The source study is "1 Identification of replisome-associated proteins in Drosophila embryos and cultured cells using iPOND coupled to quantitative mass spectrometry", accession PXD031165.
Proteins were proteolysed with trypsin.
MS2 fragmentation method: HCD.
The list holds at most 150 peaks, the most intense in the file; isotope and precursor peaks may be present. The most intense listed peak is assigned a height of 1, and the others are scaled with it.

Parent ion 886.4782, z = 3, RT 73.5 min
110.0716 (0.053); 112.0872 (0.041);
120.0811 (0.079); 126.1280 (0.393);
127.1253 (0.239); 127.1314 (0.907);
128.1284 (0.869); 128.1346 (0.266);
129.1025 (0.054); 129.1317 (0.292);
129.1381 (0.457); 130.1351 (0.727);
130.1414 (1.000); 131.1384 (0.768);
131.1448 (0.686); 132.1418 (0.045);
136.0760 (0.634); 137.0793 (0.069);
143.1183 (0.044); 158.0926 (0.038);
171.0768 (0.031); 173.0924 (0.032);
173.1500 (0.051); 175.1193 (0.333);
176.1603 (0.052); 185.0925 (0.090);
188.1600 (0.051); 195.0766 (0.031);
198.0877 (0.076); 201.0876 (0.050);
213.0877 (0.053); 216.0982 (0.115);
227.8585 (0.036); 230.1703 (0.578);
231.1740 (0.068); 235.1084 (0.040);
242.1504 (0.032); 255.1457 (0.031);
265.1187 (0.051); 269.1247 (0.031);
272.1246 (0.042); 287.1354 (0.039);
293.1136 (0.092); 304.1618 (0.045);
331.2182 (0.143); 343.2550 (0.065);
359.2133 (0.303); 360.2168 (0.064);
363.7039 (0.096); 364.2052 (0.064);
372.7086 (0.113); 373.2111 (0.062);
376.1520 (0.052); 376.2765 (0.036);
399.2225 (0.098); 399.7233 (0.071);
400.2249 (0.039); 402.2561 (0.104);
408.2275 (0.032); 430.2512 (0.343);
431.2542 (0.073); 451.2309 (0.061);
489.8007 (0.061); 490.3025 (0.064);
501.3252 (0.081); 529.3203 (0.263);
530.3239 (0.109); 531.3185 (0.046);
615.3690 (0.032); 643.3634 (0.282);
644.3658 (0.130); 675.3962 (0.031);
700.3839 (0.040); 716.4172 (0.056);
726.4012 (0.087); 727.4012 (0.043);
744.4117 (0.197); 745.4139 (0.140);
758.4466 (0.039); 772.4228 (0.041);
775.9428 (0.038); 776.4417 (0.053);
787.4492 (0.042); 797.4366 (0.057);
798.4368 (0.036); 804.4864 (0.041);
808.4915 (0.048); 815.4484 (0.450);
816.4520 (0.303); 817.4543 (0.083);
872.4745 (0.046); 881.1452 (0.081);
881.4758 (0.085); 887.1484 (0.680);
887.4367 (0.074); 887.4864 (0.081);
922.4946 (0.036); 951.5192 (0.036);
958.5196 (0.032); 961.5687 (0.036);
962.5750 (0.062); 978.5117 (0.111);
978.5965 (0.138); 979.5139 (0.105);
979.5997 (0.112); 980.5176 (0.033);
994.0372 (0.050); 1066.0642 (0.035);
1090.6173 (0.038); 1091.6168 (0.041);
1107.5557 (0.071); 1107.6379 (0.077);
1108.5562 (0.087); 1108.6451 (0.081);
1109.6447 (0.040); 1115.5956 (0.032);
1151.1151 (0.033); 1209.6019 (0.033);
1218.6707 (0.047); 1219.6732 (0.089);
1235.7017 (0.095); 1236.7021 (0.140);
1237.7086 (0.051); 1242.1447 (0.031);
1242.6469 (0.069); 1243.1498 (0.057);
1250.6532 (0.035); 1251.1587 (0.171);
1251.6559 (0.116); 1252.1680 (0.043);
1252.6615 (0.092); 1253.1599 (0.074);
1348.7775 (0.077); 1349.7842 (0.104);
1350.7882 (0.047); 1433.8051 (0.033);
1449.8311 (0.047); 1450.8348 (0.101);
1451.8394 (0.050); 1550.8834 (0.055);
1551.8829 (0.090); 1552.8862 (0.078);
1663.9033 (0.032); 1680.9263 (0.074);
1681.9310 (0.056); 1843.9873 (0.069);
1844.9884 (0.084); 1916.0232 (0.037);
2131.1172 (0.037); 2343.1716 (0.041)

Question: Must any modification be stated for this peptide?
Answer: Yes, a TMT 6/10/11-plex tag on the N-terminus and a TMT 6/10/11-plex tag on K16.

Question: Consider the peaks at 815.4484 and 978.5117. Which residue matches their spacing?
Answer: The gap equals 163.0633 and corresponds to tyrosine (Y), which has a residue mass of 163.0633.

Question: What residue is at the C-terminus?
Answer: Arginine (R)

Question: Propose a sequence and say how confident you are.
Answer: (+229.16)-EAVNTAYETTLQEGLK(+229.16)FER (99%)

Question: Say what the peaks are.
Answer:
y1+	175.1193
y2+	304.1618
y3+	451.2309
y4+	808.4915
y6+	978.5965
y6++	489.8007
y7+	1107.6379
y8+	1235.7017
y9+	1348.7775
y10+	1449.8311
y11+	1550.8834
y11++	775.9428
b1+	359.2133
b2+	430.2512
b3+	529.3203
b4+	643.3634
b5+	744.4117
b6+	815.4484
b7+	978.5117
b8+	1107.5557
y1-NH3+	158.0926
y2-NH3+	287.1354
y6-NH3+	961.5687
y7-NH3+	1090.6173
y8-NH3+	1218.6707
y10-H2O++	716.4172
b5-H2O+	726.4012
b6-H2O+	797.4366
a1+	331.2182
a2+	402.2561
a3+	501.3252
a4+	615.3690
a6+	787.4492
internal TA	173.0924
internal NT-H2O	198.0877
internal NT	216.0982
internal AY	235.1084
internal LQ	242.1504
internal YE-CO	265.1187
internal YE	293.1136
R-NH3 immonium	112.0872
F immonium	120.0811
Y immonium	136.0760
tag ion	230.1703
reporter	126.1280
reporter	127.1253
reporter	127.1314
reporter	128.1284
reporter	128.1346
reporter	129.1317
reporter	129.1381
reporter	130.1351
reporter	130.1414
reporter	131.1384
reporter	131.1448
reporter M+1	132.1418
Y immonium M+1	137.0793
tag ion M+1	231.1740
b1+ M+1	360.2168
b2+ M+1	431.2542
y6++ M+1	490.3025
b3+ M+1	530.3239
b4+ M+1	644.3658
b5-H2O+ M+1	727.4012
b5+ M+1	745.4139
y11++ M+1	776.4417
b6-H2O+ M+1	798.4368
b6+ M+1	816.4520
b6+ M+2	817.4543
b7+ M+1	979.5139
y6+ M+1	979.5997
b7+ M+2	980.5176
y7-NH3+ M+1	1091.6168
b8+ M+1	1108.5562
y7+ M+1	1108.6451
y7+ M+2	1109.6447
y8+ M+1	1236.7021
y8+ M+2	1237.7086
y9+ M+1	1349.7842
y9+ M+2	1350.7882
y11+ M+1	1551.8829
y11+ M+2	1552.8862